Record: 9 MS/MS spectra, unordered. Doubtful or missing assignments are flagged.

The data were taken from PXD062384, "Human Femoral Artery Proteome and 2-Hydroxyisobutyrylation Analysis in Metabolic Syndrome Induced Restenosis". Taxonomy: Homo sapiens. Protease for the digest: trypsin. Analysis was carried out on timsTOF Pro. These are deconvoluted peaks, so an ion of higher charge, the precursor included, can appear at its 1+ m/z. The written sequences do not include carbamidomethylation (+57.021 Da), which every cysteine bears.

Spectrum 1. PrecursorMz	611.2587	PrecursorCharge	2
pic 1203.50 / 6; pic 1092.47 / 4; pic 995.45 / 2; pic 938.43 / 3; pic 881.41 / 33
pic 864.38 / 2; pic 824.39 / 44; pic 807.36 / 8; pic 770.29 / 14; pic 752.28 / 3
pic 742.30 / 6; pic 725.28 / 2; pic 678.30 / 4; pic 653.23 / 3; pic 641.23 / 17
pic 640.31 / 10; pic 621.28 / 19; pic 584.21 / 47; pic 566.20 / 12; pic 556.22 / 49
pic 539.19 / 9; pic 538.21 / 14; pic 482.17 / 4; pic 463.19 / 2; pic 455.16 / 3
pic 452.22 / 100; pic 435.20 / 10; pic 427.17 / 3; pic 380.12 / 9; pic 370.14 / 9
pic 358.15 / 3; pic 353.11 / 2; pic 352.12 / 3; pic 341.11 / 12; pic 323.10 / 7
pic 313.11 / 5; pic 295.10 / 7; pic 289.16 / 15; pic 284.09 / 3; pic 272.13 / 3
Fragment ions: 289.16 [y(2) +NR], 452.22 [y(3) +Y], 824.39 [y(5) +WW], 881.41 [y(6) +G], 938.43 [y(7) +G], 995.45 [y(8) +G], 1092.47 [y(9) +D[Dehydrated]], 284.09 [b(3) +ED[Dehydrated]G], 341.11 [b(4) +G], 584.21 [b(6) +GW], 770.29 [b(7) +W], 272.13 [y(2)-NH3], 435.20 [y(3)-NH3], 621.28 [y(4)-NH3], 807.36 [y(5)-NH3], 864.38 [y(6)-NH3], 323.10 [b(4)-H2O], 380.12 [b(5)-H2O], 566.20 [b(6)-H2O], 752.28 [b(7)-H2O], 313.11 [a(4)], 556.22 [a(6)], 742.30 [a(7)]
Likeliest peptide: ED[Dehydrated]GGGWWYNR [70%]; or E[Dehydrated]DGGGWWYNR [20%]
From protein: Fibrinogen beta chain (FGB, P02675); Location: 427-436; Taxon: Homo sapiens

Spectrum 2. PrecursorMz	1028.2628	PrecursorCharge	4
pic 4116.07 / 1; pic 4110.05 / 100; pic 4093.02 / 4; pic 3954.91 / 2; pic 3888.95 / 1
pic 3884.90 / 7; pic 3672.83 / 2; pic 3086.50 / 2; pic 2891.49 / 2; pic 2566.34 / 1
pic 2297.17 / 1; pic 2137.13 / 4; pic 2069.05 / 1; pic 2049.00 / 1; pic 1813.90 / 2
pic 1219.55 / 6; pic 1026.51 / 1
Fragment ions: 2137.13 [y(18)], 2297.17 [y(19) +C], 2566.34 [y(22) +GVL], 2891.49 [y(25) +PDL], 3672.83 [y(33)], 3884.90 [y(35) +PD], 1219.55 [b(12)], 1813.90 [b(18)], 4110.05 [prec]
Likeliest peptide: [Delta:H(2)C(2)]-KAPDAGGCLHADPDLGVLCPTGCQLQEALLQQERPIR [35%]

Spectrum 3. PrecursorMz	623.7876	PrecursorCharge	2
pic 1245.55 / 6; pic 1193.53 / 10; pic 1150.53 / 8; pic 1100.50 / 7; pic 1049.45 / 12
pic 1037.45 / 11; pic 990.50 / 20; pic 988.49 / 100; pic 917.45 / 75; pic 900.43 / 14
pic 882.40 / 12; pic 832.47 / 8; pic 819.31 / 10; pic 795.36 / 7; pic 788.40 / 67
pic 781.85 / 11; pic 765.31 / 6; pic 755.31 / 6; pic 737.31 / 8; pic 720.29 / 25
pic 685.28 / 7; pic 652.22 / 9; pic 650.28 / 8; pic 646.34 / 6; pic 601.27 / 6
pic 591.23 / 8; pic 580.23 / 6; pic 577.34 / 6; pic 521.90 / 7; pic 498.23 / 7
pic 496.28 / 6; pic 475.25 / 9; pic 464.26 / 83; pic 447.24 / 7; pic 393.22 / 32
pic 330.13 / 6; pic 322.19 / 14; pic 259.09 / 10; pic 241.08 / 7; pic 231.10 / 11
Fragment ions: 322.19 [y(2) +FR], 393.22 [y(3) +A], 464.26 [y(4) +A], 577.34 [y(5) +L], 788.40 [y(7) +N[Ammonia-loss]N], 917.45 [y(8) +E], 988.49 [y(9) +A], 259.09 [b(2) +EE], 330.13 [b(3) +A], 447.24 [y(4)-NH3], 900.43 [y(8)-NH3], 1100.50 [y(10)-NH3], 241.08 [b(2)-H2O], 652.22 [b(6)-H2O], 765.31 [b(7)-H2O], 231.10 [a(2)]
Likeliest peptide: EEAEN[Ammonia-loss]NLAAFR [35%]; or EEAENN[Ammonia-loss]LAAFR [35%]

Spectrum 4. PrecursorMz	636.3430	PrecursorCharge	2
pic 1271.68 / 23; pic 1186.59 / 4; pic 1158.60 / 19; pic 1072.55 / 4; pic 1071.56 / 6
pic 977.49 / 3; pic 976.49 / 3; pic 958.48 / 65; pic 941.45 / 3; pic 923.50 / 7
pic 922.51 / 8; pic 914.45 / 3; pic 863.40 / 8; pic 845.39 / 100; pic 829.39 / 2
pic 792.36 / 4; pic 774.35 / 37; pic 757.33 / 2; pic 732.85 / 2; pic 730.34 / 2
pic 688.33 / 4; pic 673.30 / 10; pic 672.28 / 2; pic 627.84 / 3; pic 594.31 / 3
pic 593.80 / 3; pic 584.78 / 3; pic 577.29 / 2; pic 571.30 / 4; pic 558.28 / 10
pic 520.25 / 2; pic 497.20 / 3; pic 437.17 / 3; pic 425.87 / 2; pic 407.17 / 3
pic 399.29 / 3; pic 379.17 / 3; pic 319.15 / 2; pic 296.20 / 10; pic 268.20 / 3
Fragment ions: nothing assigned
Likeliest peptide: no reliable match

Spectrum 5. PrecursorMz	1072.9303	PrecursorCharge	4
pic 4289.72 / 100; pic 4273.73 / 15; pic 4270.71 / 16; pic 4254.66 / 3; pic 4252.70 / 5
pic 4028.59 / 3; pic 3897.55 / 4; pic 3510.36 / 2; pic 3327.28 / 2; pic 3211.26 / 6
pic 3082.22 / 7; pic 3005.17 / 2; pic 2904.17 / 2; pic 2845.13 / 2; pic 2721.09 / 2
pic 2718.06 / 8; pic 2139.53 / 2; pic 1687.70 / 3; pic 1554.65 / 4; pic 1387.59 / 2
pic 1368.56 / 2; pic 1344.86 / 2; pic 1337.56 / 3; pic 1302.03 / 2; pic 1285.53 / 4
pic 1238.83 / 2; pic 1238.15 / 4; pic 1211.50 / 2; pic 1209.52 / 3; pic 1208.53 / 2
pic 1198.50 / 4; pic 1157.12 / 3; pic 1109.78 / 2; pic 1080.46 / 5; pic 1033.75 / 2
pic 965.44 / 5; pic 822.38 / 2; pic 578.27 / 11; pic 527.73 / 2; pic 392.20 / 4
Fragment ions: 392.20 [y(3) +MNK], 578.27 [y(4) +W], 965.44 [y(8)], 1080.46 [y(9) +D], 1208.53 [y(10) +Q], 1337.56 [y(11) +E], 1198.50 [b(10)], 1285.53 [b(11) +S], 1687.70 [b(14) +TWD], 2721.09 [b(23)], 3897.55 [b(33)], 4028.59 [b(34) +M], 1368.56 [b(12)-H2O], 1554.65 [b(13)-H2O], 1209.52 [y(10) M+1]
Likeliest peptide: FFTSHN[Deamidated]GMQFSTWDNDNDKFEGNCAEQDGSGWWMNK [70%]; or FFTSHNGMQ[Deamidated]FSTWDNDNDKFEGNCAEQDGSGWWMNK [5%]

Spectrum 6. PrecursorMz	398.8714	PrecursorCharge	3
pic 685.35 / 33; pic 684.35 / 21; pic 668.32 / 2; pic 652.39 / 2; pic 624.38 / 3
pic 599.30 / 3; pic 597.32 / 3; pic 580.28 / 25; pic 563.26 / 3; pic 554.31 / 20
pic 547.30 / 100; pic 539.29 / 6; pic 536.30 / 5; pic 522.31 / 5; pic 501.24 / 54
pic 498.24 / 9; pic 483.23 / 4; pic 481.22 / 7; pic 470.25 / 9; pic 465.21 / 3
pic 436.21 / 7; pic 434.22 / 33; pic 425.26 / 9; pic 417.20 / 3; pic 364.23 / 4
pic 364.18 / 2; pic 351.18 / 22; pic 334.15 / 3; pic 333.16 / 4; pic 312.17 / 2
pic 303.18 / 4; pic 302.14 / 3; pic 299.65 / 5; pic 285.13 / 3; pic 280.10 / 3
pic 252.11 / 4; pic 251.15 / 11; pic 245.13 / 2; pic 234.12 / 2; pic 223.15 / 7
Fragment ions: 501.24 [y(5)], 299.65 [y(6)++ +P], 351.18 [b(3) +VNH], 498.24 [b(4) +F], 597.32 [b(5) +V], 302.14 [y(3)-NH3], 483.23 [y(5)-H2O], 334.15 [b(3)-NH3], 481.22 [b(4)-NH3], 580.28 [b(5)-NH3]
Likeliest peptide: VNHFVPE[Dehydrated]AGSR [25%]; or VNHFVPEAGS[Dehydrated]R [10%]

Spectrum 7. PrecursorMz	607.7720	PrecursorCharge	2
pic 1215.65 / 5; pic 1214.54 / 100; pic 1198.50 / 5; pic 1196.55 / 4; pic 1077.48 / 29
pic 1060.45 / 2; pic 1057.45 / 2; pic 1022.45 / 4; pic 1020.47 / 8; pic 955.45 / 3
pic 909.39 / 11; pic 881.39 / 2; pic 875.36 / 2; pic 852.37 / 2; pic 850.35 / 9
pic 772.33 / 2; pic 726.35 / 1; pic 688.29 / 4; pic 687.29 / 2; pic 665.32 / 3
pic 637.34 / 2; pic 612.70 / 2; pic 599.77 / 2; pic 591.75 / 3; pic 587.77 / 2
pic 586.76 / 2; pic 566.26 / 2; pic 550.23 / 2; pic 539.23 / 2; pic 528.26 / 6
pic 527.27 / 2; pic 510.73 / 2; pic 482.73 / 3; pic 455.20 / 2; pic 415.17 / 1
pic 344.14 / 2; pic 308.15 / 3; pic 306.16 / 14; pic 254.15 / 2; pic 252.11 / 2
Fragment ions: 306.16 [y(2) +MR], 550.23 [y(4) +EN[Deamidated]], 687.29 [y(5) +H], 850.35 [y(6) +Y], 1020.47 [y(8) +GL], 510.73 [y(8)++], 1077.48 [y(9) +G], 252.11 [b(3) +HGG], 528.26 [b(5) +LY], 665.32 [b(6) +H], 909.39 [b(8) +EN[Deamidated]], 455.20 [b(8)++], 1060.45 [y(9)-NH3], 881.39 [a(8)], 1214.54 [prec]
Likeliest peptide: HGGLYHEN[Deamidated]MR [99%]
From protein: Complement factor H (CFH, P08603); Location: 332-341; Taxon: Homo sapiens

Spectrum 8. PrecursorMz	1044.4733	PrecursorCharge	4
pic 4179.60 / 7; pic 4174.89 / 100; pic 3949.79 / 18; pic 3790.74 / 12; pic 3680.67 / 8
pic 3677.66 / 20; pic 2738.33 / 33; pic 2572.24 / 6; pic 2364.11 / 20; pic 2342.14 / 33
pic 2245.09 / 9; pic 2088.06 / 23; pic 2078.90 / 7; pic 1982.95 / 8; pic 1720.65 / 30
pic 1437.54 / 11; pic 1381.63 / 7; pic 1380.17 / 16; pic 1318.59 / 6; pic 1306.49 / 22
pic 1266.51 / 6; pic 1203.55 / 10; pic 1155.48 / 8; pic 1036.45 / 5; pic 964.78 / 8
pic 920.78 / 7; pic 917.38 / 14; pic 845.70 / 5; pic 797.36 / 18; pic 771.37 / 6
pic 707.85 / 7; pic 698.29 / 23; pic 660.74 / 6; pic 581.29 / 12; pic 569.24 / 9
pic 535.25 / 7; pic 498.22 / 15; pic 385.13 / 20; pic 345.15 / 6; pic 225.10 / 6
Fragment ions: 581.29 [y(5)], 771.37 [y(13)++], 2245.09 [y(20)], 2342.14 [y(21) +P], 2738.33 [y(25)], 3677.66 [y(33)], 3790.74 [y(34) +I], 225.10 [b(2) +SH], 385.13 [b(3) +C], 498.22 [b(4) +I], 569.24 [b(5) +A], 698.29 [b(6) +E], 797.36 [b(7) +V], 1155.48 [b(10) +END], 1306.49 [b(11) +E[Cation:Na]], 1437.54 [b(12) +M], 1720.65 [b(15) +PAD], 917.38 [b(16)++ +L]
Likeliest peptide: SHCIAEVENDEMPADLPSLAADFVESKDVCKNYAEAK with a sodium ion in place of a proton (+21.982 Da) (unlocalised) [40%]

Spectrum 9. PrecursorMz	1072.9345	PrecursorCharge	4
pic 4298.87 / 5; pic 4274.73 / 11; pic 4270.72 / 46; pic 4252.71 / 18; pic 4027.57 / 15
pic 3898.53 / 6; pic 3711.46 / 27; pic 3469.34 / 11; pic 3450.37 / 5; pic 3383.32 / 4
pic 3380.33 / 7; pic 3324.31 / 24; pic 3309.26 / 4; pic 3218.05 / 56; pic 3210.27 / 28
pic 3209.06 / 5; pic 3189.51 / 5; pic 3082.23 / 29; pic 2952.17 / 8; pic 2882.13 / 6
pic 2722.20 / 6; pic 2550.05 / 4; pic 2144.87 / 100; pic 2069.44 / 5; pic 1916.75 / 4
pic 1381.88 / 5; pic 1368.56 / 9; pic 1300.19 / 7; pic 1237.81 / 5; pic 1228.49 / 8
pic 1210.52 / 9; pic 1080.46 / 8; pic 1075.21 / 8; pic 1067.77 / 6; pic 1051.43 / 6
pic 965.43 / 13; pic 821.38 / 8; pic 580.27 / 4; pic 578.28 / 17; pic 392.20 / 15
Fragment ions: 392.20 [y(3) +MNK], 578.28 [y(4) +W], 821.38 [y(6) +GW], 965.43 [y(8) +GS], 1080.46 [y(9) +D], 1051.43 [b(9)], 1916.75 [b(16)], 2550.05 [b(21)], 2952.17 [b(25)], 3324.31 [b(28) +EQD], 3711.46 [b(32)], 1237.81 [b(32)+++], 1368.56 [b(12)-H2O], 3450.37 [b(30)-H2O], 2144.87 [prec++]
Likeliest peptide: FFTSHN[Deamidated]GMQFSTWDNDNDKFEGNCAEQDGSGWWMNK [80%]; or FFTSHNGMQ[Deamidated]FSTWDNDNDKFEGNCAEQDGSGWWMNK [5%]
From protein: Fibrinogen gamma chain (FGG, P02679); Location: 329-364; Taxon: Homo sapiens